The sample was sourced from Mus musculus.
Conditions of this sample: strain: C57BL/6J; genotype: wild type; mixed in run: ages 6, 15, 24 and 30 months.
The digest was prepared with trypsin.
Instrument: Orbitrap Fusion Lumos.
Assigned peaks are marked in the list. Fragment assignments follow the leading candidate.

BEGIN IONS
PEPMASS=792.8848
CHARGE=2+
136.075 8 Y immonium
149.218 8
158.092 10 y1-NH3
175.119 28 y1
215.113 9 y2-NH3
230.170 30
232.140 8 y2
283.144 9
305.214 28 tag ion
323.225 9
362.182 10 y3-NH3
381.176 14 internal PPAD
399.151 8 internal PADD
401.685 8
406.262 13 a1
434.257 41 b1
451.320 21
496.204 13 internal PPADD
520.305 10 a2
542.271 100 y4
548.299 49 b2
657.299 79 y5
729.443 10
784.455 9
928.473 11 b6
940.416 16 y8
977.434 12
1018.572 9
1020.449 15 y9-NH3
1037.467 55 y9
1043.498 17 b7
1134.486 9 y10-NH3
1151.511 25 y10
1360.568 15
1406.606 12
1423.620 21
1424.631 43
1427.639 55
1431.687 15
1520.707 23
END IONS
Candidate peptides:
- [+304.2071]-ENPPADDYFGR 0.99
Elemental formula: C64[13C]7H102N16[15N]2O23 | Precursor error: +0.6 ppm | Intensity explained: 65% | Residues whose order the peaks leave open: P4-D6, Y8-F9